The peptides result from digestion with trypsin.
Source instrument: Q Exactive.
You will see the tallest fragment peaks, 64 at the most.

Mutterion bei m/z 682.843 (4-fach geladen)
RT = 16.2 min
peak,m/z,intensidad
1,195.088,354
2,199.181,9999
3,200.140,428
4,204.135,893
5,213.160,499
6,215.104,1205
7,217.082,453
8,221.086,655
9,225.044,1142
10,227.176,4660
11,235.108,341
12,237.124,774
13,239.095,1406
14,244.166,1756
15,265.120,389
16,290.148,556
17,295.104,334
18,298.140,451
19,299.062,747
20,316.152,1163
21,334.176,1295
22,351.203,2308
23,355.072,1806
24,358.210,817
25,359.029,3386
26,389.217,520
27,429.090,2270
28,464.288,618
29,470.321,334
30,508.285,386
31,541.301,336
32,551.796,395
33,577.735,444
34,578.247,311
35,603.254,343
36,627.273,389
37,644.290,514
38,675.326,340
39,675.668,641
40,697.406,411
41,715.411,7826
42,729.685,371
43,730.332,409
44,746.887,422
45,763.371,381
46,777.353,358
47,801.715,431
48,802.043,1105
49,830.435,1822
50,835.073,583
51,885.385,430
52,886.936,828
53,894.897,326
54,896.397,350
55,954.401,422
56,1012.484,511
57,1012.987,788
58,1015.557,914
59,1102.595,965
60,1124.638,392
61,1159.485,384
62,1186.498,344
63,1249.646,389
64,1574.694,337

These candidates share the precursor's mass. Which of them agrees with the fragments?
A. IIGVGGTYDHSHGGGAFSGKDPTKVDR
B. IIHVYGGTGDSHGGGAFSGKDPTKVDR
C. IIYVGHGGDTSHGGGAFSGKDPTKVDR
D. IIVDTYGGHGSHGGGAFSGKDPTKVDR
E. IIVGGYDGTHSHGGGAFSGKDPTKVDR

It's D: IIVDTYGGHGSHGGGAFSGKDPTKVDR. A count of matched b and y ions gives 11 for A, 11 for B, 11 for C, 17 for D and 12 for E.

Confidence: 99%
Identified fragments: {"a(2)": 199.181, "y(6)": 715.411, "b(2)": 227.176, "y(7)": 830.435, "int VD": 215.104, "int VDT": 316.152, "y(24)+++ iso1": 802.043, "y(10)": 1102.595, "y(9)": 1015.557, "y(18)++": 886.936, "y(6)++": 358.210, "y(21)++ iso1": 1012.987, "int TY-CO": 237.124, "y(2)": 290.148, "y(3)": 389.217, "y(21)++": 1012.484, "int IV": 213.160, "int DT": 217.082, "int VDT-H2O": 298.140, "y(24)+++": 801.715, "y(6)-H2O": 697.406, "y(10)++": 551.796, "y(11)": 1249.646, "int TY": 265.120, "y(9)++": 508.285, "y(23)+++": 763.371, "y(22)+++": 729.685, "int GH": 195.088, "int FS": 235.108, "y(21)+++": 675.326, "int PTKVD": 541.301}